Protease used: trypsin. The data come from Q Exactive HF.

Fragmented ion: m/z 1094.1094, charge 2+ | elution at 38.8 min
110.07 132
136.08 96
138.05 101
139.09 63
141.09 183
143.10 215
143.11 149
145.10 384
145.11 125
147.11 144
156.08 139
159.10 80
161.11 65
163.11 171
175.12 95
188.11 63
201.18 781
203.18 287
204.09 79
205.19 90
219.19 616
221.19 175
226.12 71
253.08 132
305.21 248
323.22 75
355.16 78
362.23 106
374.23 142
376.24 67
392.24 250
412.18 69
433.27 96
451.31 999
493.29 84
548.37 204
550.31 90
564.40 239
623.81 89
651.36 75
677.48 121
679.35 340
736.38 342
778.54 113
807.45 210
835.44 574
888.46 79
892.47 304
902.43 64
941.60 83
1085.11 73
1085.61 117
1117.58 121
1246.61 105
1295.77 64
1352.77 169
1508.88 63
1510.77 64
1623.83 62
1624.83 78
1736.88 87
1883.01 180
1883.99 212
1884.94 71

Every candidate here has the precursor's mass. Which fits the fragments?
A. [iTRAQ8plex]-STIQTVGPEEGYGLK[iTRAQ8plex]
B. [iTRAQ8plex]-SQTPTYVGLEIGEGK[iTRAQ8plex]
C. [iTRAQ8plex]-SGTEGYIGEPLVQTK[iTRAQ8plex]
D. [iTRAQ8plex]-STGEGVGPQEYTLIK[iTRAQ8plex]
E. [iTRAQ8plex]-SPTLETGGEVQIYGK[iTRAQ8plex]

Answer D: [iTRAQ8plex]-STGEGVGPQEYTLIK[iTRAQ8plex]. Matched b and y ions stand at 7 for A, 3 for B, 7 for C, 19 for D and 3 for E.

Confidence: 0.99
Fragment annotation:
136.08	imm(Y)
226.12	PQ internal
355.16	PQE internal
392.24	b1
412.18	GPQE internal
451.31	y1
493.29	b2
550.31	b3
564.40	y2
651.36	a4
677.48	y3
679.35	b4
736.38	b5
778.54	y4
807.45	a6
835.44	b6
892.47	b7
941.60	y5
1085.11	precursor-H2O++
1085.61	precursor-NH3++
1117.58	b9
1246.61	b10
1295.77	y8
1352.77	y9
1508.88	y11
1623.83	b13
1624.83	b13 isotope
1736.88	b14